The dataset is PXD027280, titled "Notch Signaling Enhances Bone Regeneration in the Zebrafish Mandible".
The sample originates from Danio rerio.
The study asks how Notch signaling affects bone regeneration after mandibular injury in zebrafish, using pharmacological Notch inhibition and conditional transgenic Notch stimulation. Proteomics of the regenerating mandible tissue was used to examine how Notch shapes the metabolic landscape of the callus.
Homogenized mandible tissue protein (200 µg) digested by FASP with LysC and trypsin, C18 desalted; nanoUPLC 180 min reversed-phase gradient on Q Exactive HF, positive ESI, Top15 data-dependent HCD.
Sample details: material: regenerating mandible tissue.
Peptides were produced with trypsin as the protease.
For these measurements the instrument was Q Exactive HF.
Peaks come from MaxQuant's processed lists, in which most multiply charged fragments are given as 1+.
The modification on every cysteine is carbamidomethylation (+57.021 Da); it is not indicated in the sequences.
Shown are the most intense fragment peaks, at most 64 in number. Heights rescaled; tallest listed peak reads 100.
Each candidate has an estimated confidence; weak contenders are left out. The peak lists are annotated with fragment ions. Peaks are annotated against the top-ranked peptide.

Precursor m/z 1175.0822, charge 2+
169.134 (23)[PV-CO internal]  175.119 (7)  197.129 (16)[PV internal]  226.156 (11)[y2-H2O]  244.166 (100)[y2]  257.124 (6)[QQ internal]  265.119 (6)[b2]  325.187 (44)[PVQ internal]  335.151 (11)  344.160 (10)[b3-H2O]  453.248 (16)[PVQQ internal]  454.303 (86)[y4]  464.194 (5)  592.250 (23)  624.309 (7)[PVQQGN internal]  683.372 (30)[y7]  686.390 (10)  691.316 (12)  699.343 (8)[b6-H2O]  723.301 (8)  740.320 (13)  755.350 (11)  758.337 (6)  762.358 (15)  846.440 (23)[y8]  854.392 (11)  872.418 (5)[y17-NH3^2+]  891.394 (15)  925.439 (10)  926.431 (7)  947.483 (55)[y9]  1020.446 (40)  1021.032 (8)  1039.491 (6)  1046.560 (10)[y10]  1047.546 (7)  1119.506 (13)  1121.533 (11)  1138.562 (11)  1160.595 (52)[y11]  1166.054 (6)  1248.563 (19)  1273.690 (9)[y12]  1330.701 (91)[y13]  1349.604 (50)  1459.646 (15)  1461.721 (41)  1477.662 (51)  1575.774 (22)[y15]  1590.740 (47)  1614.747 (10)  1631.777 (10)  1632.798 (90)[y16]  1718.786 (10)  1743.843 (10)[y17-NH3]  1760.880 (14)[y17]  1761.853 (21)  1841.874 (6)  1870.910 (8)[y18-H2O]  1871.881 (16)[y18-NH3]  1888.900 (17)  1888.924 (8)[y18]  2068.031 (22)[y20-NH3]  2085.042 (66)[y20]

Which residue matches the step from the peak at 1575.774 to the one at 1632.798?
For a gap of 57.024, the match is glycine (G), with residue mass 57.021.

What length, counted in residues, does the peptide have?
Residues: 22.

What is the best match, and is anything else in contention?
YTPVQQGNMGLNVTYGGDPIPK
Probability correct: 99%
Other contenders: none close

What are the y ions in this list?
y2, y4, y7, y8, y9, y10, y11, y12, y13, y15, y16, y17, y18 and y20.

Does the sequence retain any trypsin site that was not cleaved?
Zero.

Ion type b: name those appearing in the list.
b2.

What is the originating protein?
Filamin-A isoform X1 (flna, A0A8M3AYA1), residues 941 to 962.